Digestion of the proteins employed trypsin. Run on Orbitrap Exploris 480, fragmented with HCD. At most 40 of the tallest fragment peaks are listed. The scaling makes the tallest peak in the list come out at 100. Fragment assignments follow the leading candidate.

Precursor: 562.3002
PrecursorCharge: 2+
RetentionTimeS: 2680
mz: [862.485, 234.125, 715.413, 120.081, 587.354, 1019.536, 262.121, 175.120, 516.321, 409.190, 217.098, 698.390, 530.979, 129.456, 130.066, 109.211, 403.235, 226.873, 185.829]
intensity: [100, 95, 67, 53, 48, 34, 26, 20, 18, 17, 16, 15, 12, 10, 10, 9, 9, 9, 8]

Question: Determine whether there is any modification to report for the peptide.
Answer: Nope.

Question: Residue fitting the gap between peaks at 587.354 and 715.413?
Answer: Measured gap 128.059 versus residue mass 128.059: a match to glutamine (Q).

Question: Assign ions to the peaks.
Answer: 175.120 -> y(1); 403.235 -> y(3); 516.321 -> y(4); 587.354 -> y(5); 715.413 -> y(6); 862.485 -> y(7); 262.121 -> b(2); 409.190 -> b(3); 698.390 -> y(6)-17; 234.125 -> a(2); 120.081 -> Imm-F

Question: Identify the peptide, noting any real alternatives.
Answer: NFFQALLDR - 99%

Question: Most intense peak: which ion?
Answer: m/z 862.485 is due to y(7), that is, the last 7 residues (FQALLDR), charge 1+.

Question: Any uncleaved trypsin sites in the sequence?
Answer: No missed sites.

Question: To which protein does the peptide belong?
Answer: Formate dehydrogenase subunit beta (SAMN02745219_00997, A0A1M6DTW8, Desulfofundulus thermosubterraneus), residues 19 to 27.